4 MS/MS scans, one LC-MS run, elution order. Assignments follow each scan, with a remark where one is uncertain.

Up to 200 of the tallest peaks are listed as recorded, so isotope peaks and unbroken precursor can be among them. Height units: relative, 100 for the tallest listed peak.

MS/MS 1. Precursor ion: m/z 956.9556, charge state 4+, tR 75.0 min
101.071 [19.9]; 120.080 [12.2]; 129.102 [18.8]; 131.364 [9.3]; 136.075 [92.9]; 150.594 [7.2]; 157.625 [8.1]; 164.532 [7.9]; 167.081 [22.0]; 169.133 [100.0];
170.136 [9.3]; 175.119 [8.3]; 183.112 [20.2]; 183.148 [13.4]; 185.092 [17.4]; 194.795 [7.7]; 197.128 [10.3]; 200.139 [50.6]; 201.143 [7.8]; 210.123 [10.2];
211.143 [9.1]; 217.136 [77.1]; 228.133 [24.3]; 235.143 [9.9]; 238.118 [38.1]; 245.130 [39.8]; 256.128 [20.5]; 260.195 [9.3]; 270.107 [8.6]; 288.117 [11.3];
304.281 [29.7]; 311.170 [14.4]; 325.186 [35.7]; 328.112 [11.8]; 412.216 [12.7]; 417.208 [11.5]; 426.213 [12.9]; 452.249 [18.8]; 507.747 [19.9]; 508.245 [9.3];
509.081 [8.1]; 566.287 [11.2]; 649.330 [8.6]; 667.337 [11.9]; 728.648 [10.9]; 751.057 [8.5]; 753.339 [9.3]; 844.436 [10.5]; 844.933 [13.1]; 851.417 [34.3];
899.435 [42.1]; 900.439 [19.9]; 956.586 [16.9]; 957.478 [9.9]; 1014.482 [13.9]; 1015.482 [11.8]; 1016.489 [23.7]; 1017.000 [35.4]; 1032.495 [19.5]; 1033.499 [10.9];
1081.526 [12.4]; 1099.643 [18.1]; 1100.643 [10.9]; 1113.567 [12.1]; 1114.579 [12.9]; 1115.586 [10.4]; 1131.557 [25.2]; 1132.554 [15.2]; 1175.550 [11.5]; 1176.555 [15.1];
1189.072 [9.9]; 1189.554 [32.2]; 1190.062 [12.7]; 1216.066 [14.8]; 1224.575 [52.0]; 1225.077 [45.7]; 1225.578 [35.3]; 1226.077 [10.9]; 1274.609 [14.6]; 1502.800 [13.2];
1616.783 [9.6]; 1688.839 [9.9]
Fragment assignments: 101.07 = imm(Q); 129.10 = y1-H2O; 136.08 = imm(Y); 217.14 = a2; 238.12 = int PSA-H2O; 245.13 = b2; 256.13 = int PSA; 260.20 = y2; 270.11 = int ADT-H2O; 288.12 = int ADT; 311.17 = int PVN; 412.22 = int PVNT; 452.25 = int PSAPV; 844.44 = y14++; 844.93 = y14++ iso1; 1016.49 = y17++; 1099.64 = y9; 1100.64 = y9 iso1; 1113.57 = b11; 1114.58 = b11 iso1; 1115.59 = b11 iso2; 1131.56 = y19++; 1189.07 = y20++; 1216.07 = y21-NH3++; 1224.58 = y21++; 1225.08 = y21++ iso1; 1225.58 = y21++ iso2; 1226.08 = y21++ iso3; 1688.84 = y30-H2O++
Candidate: LMPSAPVNTTTYVADTESEQADTWDLSERPKEIK at M+2 - 55% / LMPSAPVN(deam)TTTYVADTESEQADTWDLSERPKEIK at M+1 - 25% / LMPSAPVNTTTYVADTESEQ(deam)ADTWDLSERPKEIK at M+1 - 5%
The 1 Da shift has two readings: isotope or deamidation.
Taxon: Homo sapiens

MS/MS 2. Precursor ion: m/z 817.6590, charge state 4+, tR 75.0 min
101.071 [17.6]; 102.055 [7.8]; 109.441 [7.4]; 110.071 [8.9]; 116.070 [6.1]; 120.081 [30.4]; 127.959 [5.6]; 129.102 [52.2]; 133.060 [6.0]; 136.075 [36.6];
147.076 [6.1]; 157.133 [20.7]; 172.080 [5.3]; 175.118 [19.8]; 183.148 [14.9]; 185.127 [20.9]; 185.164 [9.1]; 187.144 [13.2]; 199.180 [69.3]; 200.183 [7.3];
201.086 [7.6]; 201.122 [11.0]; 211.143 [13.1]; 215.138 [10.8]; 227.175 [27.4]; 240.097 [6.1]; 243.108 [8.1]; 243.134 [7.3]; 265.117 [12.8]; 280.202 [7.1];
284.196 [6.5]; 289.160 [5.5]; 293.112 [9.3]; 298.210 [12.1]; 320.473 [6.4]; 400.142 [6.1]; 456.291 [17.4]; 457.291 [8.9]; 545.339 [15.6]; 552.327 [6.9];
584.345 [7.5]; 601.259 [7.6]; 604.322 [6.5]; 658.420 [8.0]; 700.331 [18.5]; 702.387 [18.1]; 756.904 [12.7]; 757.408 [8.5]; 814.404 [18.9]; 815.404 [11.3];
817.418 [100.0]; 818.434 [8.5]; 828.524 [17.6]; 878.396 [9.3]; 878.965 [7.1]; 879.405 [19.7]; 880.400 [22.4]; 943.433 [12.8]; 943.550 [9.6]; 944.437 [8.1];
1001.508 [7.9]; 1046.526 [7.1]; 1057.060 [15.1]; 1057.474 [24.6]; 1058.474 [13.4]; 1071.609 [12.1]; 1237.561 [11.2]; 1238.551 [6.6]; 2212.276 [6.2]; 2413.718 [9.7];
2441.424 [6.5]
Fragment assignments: 101.07 = imm(Q); 102.06 = imm(E); 110.07 = imm(H); 136.08 = imm(Y); 175.12 = y1; 199.18 = a2; 200.18 = a2 iso1; 227.18 = b2; 284.20 = int GLI; 545.34 = y5; 658.42 = y6; 756.90 = y14-NH3++; 757.41 = y14-NH3++ iso1; 828.52 = y8; 943.55 = y9; 1071.61 = y10
Candidate: IIYEQEGVYIHSSC(cam)GKTNDQDGLISGILR at M+2 - 80% / IIYEQEGVYIHSSC(cam)GKTN(deam)DQDGLISGILR at M+1 - 5%
The 1 Da shift has two readings: isotope or deamidation.
Taxon: Homo sapiens

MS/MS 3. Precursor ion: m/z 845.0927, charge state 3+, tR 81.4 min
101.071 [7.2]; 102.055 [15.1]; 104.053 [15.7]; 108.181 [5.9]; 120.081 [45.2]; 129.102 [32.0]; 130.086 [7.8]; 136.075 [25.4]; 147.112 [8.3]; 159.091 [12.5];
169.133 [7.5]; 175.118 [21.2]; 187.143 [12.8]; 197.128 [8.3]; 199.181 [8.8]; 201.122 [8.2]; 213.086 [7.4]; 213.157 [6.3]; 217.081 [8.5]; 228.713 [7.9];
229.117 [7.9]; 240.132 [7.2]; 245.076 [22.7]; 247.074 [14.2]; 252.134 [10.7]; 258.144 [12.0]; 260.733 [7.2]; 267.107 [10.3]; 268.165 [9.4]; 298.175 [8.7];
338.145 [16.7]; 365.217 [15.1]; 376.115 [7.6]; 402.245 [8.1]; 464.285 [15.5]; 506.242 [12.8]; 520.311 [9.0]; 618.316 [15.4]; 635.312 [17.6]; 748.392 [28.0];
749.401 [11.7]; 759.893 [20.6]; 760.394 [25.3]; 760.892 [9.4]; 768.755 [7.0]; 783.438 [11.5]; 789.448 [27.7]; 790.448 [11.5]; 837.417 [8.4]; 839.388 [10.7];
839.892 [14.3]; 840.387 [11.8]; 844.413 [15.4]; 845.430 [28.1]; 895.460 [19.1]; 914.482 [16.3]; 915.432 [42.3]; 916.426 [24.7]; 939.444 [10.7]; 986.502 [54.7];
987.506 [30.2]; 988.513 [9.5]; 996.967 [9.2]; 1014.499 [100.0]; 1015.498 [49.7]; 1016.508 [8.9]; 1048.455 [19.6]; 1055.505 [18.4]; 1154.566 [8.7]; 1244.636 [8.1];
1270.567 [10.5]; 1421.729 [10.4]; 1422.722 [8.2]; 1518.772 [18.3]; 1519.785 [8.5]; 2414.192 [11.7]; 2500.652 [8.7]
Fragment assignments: 102.06 = imm(E); 104.05 = imm(M); 129.10 = y1-H2O; 130.09 = y1-NH3; 136.08 = imm(Y); 147.11 = y1; 252.13 = int PPG; 258.14 = y2-H2O; 268.17 = int AVP; 365.22 = int AVPP; 464.29 = int PPGLV; 506.24 = y4; 759.89 = y14++; 760.39 = y14++ iso1; 760.89 = y14++ iso2; 915.43 = b8; 986.50 = a9; 987.51 = a9 iso1; 988.51 = a9 iso2; 1014.50 = b9; 1015.50 = b9 iso1; 1016.51 = b9 iso2; 1055.51 = y9; 1154.57 = y10; 1421.73 = y13; 1422.72 = y13 iso1; 1518.77 = y14; 1519.79 = y14 iso1
Candidate: C(cam)LRGEEVAVPPGLVGYVMVTEEK at M+1 - 90%
Intensity explained: 48%; Backbone bonds with an ion: 7 of 22; Taxon: Homo sapiens

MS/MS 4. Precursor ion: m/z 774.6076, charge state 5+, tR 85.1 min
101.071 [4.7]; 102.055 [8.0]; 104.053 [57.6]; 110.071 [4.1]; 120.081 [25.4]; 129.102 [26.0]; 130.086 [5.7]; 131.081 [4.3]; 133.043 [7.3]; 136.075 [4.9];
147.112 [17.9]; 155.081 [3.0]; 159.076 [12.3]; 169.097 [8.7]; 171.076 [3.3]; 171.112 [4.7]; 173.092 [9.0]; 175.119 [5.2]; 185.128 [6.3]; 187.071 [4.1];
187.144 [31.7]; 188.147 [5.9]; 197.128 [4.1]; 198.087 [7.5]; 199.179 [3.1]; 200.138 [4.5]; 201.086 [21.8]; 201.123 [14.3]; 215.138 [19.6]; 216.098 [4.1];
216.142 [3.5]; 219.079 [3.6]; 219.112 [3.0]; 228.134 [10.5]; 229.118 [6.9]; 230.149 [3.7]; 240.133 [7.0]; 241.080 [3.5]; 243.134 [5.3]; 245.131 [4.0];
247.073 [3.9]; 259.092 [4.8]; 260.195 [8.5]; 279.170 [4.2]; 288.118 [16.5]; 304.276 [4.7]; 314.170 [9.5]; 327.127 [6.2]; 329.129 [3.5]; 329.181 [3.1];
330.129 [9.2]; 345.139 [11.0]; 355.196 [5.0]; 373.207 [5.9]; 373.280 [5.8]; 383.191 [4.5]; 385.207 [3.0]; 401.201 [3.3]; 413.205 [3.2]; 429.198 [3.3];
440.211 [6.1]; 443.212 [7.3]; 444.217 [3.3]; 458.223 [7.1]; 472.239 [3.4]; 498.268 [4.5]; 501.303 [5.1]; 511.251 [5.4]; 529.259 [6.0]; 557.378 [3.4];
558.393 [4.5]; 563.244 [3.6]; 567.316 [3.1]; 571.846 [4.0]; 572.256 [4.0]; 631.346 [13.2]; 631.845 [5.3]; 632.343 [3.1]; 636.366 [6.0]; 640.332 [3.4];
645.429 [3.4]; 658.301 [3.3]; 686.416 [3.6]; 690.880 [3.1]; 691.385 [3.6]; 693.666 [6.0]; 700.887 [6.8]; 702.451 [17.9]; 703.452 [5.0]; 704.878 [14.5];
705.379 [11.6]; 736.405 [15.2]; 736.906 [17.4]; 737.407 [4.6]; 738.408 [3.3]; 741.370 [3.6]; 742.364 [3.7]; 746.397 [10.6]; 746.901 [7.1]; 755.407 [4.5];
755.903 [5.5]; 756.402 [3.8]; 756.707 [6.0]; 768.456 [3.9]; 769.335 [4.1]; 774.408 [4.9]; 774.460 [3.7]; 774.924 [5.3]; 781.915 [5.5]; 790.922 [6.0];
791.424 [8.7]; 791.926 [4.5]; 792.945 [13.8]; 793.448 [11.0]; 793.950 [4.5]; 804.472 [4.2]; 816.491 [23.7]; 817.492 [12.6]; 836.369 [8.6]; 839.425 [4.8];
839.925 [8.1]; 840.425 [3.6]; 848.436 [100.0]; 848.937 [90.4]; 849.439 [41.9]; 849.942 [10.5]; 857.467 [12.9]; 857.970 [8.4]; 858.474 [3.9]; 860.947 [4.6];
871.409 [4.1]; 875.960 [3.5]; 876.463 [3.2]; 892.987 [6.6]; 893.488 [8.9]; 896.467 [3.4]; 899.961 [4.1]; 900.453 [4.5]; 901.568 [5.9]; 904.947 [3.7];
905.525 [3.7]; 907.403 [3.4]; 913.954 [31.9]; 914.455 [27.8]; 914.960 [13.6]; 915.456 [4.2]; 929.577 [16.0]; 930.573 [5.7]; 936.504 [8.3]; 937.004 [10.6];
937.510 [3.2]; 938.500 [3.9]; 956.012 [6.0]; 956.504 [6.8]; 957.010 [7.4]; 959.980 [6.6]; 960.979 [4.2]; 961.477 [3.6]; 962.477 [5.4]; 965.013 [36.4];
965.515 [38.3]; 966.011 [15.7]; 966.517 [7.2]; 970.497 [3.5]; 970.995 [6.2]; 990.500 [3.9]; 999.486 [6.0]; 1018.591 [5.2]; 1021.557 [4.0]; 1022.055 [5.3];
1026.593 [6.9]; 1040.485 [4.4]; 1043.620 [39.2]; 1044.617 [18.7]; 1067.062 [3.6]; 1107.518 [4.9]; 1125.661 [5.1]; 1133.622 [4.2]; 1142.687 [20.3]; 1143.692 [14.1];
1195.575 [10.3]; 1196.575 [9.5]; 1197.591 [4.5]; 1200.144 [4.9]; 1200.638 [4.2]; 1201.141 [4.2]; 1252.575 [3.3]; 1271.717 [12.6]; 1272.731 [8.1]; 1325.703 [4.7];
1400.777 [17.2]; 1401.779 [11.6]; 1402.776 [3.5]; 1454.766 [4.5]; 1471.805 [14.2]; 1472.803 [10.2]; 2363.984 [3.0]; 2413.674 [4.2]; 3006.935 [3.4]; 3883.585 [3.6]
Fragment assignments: 101.07 = imm(Q); 102.06 = imm(E); 104.05 = imm(M); 110.07 = imm(H); 120.08 = imm(F); 129.10 = y1-H2O; 130.09 = y1-NH3; 131.08 = int GT-CO; 147.11 = y1; 155.08 = int TA-H2O; 159.08 = int GT; 171.11 = int IG; 173.09 = int TA; 185.13 = int LA; 187.07 = int AD; 187.14 = y3++; 197.13 = b2-H2O; 198.09 = int GSA-H2O; 200.14 = int NL-CO; 201.09 = int AE; 201.12 = int ID-CO; 215.14 = b2; 216.10 = int GSA; 216.14 = b2 iso1; 219.08 = int DM-CO; 228.13 = int NL; 229.12 = int ID; 230.15 = int TK; 241.08 = int EE-H2O; 243.13 = int EL; 245.13 = int ML; 247.07 = int DM; 259.09 = int EE; 260.20 = y2; 288.12 = int TAD; 314.17 = int AEL; 329.18 = int LGSA; 330.13 = int AEE; 345.14 = int GSAE; 355.20 = b4-H2O; 373.21 = b4; 373.28 = y3; 385.21 = int AELA; 401.20 = int SAEL; 429.20 = int AEEV; 443.21 = int ELAE; 444.22 = int ELAE iso1; 501.30 = b5; 558.39 = y5; 567.32 = b11++; 571.85 = y11++; 631.35 = b12++; 631.85 = b12++ iso1; 632.34 = b12++ iso2; 636.37 = y12++; 645.43 = y6; 700.89 = y13++; 702.45 = y7; 703.45 = y7 iso1; 704.88 = b13++; 705.38 = b13++ iso1; 736.41 = y14++; 736.91 = y14++ iso1; 737.41 = y14++ iso2; 746.40 = b14-H2O++; 746.90 = b14-H2O++ iso1; 755.41 = b14++; 755.90 = b14++ iso1; 756.40 = b14++ iso2; 768.46 = b8; 774.41 = p^5; 781.92 = b15-H2O++; 790.92 = b15++; 791.42 = b15++ iso1; 791.93 = b15++ iso2; 792.95 = y15++; 793.45 = y15++ iso1; 793.95 = y15++ iso2; 816.49 = y8; 817.49 = y8 iso1; 839.43 = b16-H2O++; 839.93 = b16-NH3++; 840.43 = b16-NH3++ iso1; 848.44 = b16++; 848.94 = b16++ iso1; 849.44 = b16++ iso2; 849.94 = b16++ iso3; 857.47 = y16++; 857.97 = y16++ iso1; 858.47 = y16++ iso2; 892.99 = y17++; 893.49 = y17++ iso1; 904.95 = b17-H2O++; 905.53 = b9; 913.95 = b17++; 914.46 = b17++ iso1; 914.96 = b17++ iso2; 915.46 = b17++ iso3; 929.58 = y9; 930.57 = y9 iso1; 936.50 = y18++; 937.00 = y18++ iso1; 937.51 = y18++ iso2; 956.01 = y19-H2O++; 965.01 = y19++; 965.52 = y19++ iso1; 966.01 = y19++ iso2; 966.52 = y19++ iso3; 970.50 = b18++; 971.00 = b18++ iso1; 990.50 = b19-NH3++; 1018.59 = b10; 1021.56 = y20++; 1022.06 = y20++ iso1; 1026.59 = y10-NH3; 1043.62 = y10; 1044.62 = y10 iso1; 1125.66 = y11-NH3; 1133.62 = b11; 1142.69 = y11; 1143.69 = y11 iso1; 1271.72 = y12; 1400.78 = y13; 1401.78 = y13 iso1; 1402.78 = y13 iso2; 1454.77 = y14-NH3; 1471.81 = y14; 1472.80 = y14 iso1
Candidate: TIGTKPVAHIDQFTADMLGSAELAEEVNLNGSGKLLK at M+1 - 99%
Intensity explained: 81%; Backbone bonds with an ion: 31 of 36; Taxon: Homo sapiens

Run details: Taxon: Homo sapiens. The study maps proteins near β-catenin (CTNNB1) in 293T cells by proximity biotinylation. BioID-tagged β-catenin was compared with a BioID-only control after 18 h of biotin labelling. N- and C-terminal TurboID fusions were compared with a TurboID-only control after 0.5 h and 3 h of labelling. Sample conditions: strain: HEK293T; material: cells, streptavidin pull-down of biotinylated proteins; treatment: biotin; dose: 500 µM biotin; time: 3 h biotin labelling; medium: DMEM with 10% fetal bovine serum. The peptides result from digestion with trypsin. Spectra were recorded on LTQ Orbitrap Velos using HCD fragmentation.